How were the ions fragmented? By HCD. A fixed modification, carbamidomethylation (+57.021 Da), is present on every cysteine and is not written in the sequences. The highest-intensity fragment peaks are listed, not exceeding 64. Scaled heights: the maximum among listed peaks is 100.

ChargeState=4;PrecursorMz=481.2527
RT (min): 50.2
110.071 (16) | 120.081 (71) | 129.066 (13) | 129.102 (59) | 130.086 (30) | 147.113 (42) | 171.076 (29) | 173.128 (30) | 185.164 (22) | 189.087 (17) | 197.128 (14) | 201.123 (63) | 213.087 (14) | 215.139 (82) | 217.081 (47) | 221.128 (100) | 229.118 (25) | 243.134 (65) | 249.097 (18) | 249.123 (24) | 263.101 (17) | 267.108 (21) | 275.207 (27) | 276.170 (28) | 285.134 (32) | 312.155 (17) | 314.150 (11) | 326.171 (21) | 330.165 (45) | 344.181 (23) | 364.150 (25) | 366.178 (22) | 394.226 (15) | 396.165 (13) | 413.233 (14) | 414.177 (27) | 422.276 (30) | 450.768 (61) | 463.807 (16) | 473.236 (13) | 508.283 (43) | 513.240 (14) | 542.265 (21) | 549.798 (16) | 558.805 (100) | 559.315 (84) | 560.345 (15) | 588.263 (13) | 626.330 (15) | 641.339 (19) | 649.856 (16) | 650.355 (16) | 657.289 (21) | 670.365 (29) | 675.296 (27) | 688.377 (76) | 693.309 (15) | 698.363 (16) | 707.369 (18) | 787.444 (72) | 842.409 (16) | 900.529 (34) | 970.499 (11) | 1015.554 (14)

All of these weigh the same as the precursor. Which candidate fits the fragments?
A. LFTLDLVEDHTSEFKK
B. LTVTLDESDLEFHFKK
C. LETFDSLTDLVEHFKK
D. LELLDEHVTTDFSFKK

It is C, LETFDSLTDLVEHFKK.

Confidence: very strong, 99%
Assignments: [(110.071, "immonium H"), (120.081, "immonium F"), (129.102, "y1-H2O"), (130.086, "y1-NH3"), (147.113, "y1"), (173.128, "int. SL-CO"), (189.087, "int. TD-CO"), (201.123, "int. SL"), (215.139, "a2"), (217.081, "int. TD"), (221.128, "int. TF-CO"), (229.118, "int. DL"), (243.134, "b2"), (249.097, "int. EH-H2O"), (249.123, "int. TF"), (263.101, "int. FD"), (267.108, "int. EH"), (275.207, "y2"), (276.170, "int. FK"), (285.134, "int. HF"), (312.155, "int. LTD-H2O"), (326.171, "b3-H2O"), (330.165, "int. LTD"), (344.181, "b3"), (364.150, "int. TFD"), (366.178, "int. VEH"), (394.226, "y6 2+"), (396.165, "int. EHF-H2O"), (414.177, "int. EHF"), (422.276, "y3"), (450.768, "y7 2+"), (473.236, "b4-H2O"), (508.283, "y8 2+"), (549.798, "y9-H2O 2+"), (558.805, "y9 2+"), (588.263, "b5-H2O"), (649.856, "y11-H2O 2+"), (650.355, "y11-NH3 2+"), (670.365, "y5-H2O"), (675.296, "b6-H2O"), (688.377, "y5"), (693.309, "b6"), (707.369, "y12-H2O 2+"), (787.444, "y6"), (900.529, "y7"), (1015.554, "y8")]